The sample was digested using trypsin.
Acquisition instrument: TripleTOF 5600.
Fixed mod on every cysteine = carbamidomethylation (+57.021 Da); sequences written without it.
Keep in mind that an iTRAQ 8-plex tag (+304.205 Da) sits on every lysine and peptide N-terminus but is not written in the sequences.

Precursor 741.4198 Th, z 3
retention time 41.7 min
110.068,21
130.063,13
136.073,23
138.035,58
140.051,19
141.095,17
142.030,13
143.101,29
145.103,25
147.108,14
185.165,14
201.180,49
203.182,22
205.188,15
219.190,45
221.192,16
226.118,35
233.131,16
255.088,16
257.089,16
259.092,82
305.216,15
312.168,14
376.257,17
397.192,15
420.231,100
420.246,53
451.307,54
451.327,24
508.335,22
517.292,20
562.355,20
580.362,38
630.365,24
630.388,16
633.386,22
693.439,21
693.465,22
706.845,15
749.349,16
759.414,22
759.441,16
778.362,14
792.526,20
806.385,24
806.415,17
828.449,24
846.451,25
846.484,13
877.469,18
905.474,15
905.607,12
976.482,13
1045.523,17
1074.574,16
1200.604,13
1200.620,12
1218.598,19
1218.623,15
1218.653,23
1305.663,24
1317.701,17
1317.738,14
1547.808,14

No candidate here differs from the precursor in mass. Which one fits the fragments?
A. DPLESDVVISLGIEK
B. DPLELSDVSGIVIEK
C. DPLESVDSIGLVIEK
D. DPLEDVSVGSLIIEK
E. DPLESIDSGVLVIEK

(E)

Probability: 0.99
Peak annotations:
tag ion 305.216
b1 420.246
y1 451.327
b2 517.292
y2-H2O 562.355
y2 580.362
b3 630.388
y3 693.439
b4 759.414
y4 792.526
b5-H2O 828.449
b5 846.451
y5 905.607
b7 1074.574
b9-H2O 1200.604
b9 1218.623
b10 1317.701